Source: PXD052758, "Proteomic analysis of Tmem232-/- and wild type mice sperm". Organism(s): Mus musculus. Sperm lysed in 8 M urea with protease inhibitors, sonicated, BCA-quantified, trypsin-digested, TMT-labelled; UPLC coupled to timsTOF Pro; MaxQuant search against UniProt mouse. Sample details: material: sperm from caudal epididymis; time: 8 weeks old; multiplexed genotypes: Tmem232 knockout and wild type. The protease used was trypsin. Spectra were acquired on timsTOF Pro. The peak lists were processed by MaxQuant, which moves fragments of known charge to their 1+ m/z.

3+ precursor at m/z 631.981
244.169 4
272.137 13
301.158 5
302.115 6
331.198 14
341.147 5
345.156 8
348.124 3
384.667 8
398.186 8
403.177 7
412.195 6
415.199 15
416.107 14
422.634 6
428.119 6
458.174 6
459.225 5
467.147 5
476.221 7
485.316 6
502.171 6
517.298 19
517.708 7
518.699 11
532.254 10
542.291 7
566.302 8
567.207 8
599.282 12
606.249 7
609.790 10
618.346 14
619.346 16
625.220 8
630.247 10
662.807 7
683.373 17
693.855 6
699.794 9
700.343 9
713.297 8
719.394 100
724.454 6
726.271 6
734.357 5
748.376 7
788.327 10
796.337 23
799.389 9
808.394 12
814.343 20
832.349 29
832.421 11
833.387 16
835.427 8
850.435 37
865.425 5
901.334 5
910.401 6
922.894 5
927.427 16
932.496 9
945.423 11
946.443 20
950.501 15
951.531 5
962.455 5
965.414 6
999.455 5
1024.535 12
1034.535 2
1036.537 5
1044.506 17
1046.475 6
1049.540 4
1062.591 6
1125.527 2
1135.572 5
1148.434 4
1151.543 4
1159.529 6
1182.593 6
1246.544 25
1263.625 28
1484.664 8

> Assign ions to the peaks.
244.169 = y2 +PK, 331.198 = y3 +S, 517.298 = y5 +VS, 618.346 = y6 +T, 719.394 = y7 +T, 850.435 = y8 +M, 1062.591 = y10 +LV, 630.247 = b5, 832.349 = b7 +TT, 1044.506 = b9 +LV, 832.421 = y8-H2O, 713.297 = b6-H2O, 814.343 = b7-H2O, 927.427 = b8-H2O

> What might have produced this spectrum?
EAEHYTTLVMTTVSSPK (99%)

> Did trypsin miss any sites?
None were missed.

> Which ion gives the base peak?
The identity of the m/z 719.394 peak is y7: the last 7 residues (TTVSSPK), charge 1+.

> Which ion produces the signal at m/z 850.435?
mz=850.435; ion=y8; description=the last 8 residues (MTTVSSPK), charge 1+